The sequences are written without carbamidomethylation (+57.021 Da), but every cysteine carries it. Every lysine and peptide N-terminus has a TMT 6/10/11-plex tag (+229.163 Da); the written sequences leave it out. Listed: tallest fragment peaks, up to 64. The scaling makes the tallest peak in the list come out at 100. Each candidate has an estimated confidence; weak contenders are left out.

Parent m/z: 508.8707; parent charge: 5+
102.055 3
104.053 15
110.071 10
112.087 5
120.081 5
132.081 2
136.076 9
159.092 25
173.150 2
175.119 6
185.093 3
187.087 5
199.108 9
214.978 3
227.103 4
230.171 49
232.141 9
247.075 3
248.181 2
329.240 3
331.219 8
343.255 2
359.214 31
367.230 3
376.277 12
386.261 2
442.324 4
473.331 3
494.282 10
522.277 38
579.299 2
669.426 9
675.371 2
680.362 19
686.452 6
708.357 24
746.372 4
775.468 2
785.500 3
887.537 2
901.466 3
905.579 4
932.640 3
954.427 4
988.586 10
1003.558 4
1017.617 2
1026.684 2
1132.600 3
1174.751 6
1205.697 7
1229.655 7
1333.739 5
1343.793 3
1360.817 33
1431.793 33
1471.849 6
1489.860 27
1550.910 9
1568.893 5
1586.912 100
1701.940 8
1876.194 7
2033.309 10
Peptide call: EYWMDPEGEMKPGRK
How sure: 99%
Lower-ranked matches: -
Chemical formula: C105[13C]12H181N24[15N]3O31S2
Theoretical neutral mass: 2539.3172 Da
Share of listed intensity explained: 72%
Bonds covered: 10 of 14
Protein: Activated RNA polymerase II transcriptional coactivator p15 (SUB1, P53999)
Residues: 87-101
Taxon: Homo sapiens
Measured neutral mass: 2539.317 Da
Residues whose order the peaks leave open: G8-E9, M10-K11, P12-R14
Labelled peaks: [(1586.912, "y10"), (230.171, "tag ion"), (522.277, "b2"), (1360.817, "y8"), (359.214, "b1"), (1489.860, "y9"), (159.092, "W immonium"), (708.357, "b3"), (680.362, "a3"), (104.053, "M immonium"), (376.277, "y1"), (494.282, "a2"), (669.426, "y4-NH3"), (136.076, "Y immonium"), (199.108, "int PE-CO"), (1701.940, "y11"), (331.219, "a1"), (1174.751, "y6"), (1471.849, "y9-H2O"), (686.452, "y4"), (1568.893, "y10-H2O"), (112.087, "R-NH3 immonium"), (954.427, "b5"), (227.103, "int PE"), (247.075, "int MD"), (102.055, "E immonium"), (901.466, "int PEGEMK"), (1343.793, "y8-NH3"), (675.371, "int GEMK"), (1026.684, "y5-NH3")]

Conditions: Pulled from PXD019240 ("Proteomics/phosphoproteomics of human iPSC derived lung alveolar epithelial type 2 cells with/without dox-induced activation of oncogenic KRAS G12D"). Sample: Homo sapiens. The proteins had been digested by trypsin. Instrument: Q Exactive HF-X. Peaks come from MaxQuant's processed lists, in which most multiply charged fragments are given as 1+.